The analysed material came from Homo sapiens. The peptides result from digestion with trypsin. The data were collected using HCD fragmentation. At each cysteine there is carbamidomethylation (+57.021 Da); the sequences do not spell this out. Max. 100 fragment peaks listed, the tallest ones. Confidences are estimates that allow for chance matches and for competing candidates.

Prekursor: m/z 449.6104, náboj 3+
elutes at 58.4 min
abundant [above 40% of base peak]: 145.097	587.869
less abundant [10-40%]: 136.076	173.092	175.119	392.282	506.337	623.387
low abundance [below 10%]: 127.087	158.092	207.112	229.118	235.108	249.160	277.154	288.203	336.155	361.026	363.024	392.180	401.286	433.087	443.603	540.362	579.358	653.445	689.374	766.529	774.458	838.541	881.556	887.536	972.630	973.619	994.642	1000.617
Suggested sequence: TAYLDLLRLIR (secure, 99%)
Modifications: none; Molecular formula: C62H107N17O16; Backbone bonds with an ion: 7 of 10; Organism: Homo sapiens; Stretches of unproven order: L4-D5, L6-R8
Ion assignments: imm Y (136.08); a2 (145.10); y1-NH3 (158.09); b2 (173.09); y1 (175.12); int AY-CO (207.11); int LD (229.12); int AY (235.11); int YL-CO (249.16); int YL (277.15); y2 (288.20); b3 (336.16); int YLD (392.18); y6++ (392.28); y3 (401.29); precursor-H2O+++ (443.60); y8++ (506.34); y4-NH3 (540.36); y9-NH3++ (579.36); y9++ (587.87); y10++ (623.39); y5-NH3 (653.45); y6-NH3 (766.53); y7-NH3 (881.56); y8-NH3 (994.64)